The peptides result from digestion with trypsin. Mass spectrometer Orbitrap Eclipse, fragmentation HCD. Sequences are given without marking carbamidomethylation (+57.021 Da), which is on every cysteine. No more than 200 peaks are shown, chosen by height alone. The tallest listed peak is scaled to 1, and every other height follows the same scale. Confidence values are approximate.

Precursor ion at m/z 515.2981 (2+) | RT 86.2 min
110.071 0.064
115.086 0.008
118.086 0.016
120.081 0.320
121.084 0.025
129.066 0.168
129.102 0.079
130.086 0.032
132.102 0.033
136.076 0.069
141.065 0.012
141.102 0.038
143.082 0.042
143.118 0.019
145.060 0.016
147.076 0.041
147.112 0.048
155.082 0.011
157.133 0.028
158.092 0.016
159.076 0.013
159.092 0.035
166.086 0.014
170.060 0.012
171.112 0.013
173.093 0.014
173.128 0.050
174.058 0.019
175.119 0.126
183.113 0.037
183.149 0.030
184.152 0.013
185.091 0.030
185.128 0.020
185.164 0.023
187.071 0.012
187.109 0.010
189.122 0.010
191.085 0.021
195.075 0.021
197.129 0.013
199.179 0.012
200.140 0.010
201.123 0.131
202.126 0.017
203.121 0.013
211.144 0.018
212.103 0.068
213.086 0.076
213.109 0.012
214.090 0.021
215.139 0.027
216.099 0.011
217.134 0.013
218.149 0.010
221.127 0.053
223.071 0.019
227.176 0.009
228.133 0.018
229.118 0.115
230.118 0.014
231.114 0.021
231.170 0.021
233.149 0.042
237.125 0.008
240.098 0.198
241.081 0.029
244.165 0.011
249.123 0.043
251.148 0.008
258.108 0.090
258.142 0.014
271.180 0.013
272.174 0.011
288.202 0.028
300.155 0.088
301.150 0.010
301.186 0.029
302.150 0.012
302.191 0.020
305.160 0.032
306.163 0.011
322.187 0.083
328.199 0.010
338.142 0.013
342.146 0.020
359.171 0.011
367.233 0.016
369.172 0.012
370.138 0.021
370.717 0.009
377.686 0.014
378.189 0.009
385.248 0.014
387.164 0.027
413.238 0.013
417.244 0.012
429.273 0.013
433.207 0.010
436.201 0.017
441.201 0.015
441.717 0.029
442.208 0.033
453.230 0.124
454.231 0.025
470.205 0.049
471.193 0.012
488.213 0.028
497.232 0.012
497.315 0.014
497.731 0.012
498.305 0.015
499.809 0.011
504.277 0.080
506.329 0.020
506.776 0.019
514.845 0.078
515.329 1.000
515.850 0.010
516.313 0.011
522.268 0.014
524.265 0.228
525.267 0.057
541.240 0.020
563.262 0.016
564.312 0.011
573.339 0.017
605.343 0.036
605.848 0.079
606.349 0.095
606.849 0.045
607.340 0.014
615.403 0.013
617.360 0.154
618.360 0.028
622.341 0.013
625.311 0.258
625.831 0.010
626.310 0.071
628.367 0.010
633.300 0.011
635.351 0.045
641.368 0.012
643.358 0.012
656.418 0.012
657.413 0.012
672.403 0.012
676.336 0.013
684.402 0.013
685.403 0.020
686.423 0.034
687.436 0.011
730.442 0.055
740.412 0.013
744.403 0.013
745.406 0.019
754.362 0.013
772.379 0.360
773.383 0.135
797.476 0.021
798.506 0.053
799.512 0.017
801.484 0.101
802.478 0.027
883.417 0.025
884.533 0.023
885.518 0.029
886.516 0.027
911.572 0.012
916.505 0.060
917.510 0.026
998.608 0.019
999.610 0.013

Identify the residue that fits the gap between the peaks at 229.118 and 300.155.
The residue matching the gap of 71.037 is alanine (A), residue mass 71.037.

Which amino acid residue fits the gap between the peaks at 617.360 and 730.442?
The gap amounts to 113.082; the matching residue is leucine or isoleucine (L/I) at residue mass 113.084.

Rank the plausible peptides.
LDALLSELR 99%

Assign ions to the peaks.
y1 at 175.119, y2 at 288.202, y3 at 417.244, y4 at 504.277, y5 at 617.360, y6 at 730.442, y7 at 801.484, y8 at 916.505, b2 at 229.118, b3 at 300.155, b4 at 413.238, y1-NH3 at 158.092, a2 at 201.123, a2 13C at 202.126, y5 13C at 618.360, y8 13C at 917.510

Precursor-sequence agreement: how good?
Computed m/z 515.3006, giving -4.8 ppm error.

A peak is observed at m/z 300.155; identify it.
m/z 300.155 represents b3, namely the first 3 residues (LDA), charge 1+.

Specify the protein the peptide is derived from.
Hexosyltransferase (B3galt6, G3I413), residues 159 to 167.

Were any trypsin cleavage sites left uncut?
Missed sites: 0.